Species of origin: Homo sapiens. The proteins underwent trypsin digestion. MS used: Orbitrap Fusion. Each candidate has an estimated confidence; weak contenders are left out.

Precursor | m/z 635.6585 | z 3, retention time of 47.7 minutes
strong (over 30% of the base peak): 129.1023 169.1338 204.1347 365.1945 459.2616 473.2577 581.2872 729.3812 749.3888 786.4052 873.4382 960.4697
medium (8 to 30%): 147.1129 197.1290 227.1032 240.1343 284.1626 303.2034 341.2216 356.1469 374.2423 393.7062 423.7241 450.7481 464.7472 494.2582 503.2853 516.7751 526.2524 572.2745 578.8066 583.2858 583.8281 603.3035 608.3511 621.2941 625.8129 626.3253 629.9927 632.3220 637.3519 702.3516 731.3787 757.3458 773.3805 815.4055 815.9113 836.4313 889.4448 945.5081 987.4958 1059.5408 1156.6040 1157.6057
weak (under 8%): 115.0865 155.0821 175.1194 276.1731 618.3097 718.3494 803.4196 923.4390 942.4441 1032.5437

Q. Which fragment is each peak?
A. y1 147.1129, y2 204.1347, y3 303.2034, y4 374.2423, y5 503.2853, y6 632.3220, y7 729.3812, y7(2+) 365.1945, y8 786.4052, y8(2+) 393.7062, y9 873.4382, y10 960.4697, y11 1059.5408, y12 1156.6040, y12(2+) 578.8066, y16(2+) 815.4055, b2 276.1731, b6 749.3888, b7(2+) 423.7241, b8 945.5081, b8(2+) 473.2577, b9 1032.5437, b9(2+) 516.7751, y1-18 129.1023, b6-18 731.3787, b8-17(2+) 464.7472, prec-17(3+) 629.9927, int(GP) 155.0821, int(PV-28) 169.1338, int(PV) 197.1290, int(EP) 227.1032, int(PVS) 284.1626, int(EEP) 356.1469, int(PEEAV) 526.2524, y16(2+) M+1 815.9113, y12 M+1 1157.6057

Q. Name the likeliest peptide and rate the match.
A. KFSKEEPVSSGPEEAVGK, probability 0.99

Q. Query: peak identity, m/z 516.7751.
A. The ion observed at m/z 516.7751 is b9(2+). It represents the first 9 residues (KFSKEEPVS), charge 2+.

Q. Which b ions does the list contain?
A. b2, b6, b7, b8 and b9.

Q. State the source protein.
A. Nucleolar protein 56 (NOP56, O00567), residues 561 to 578.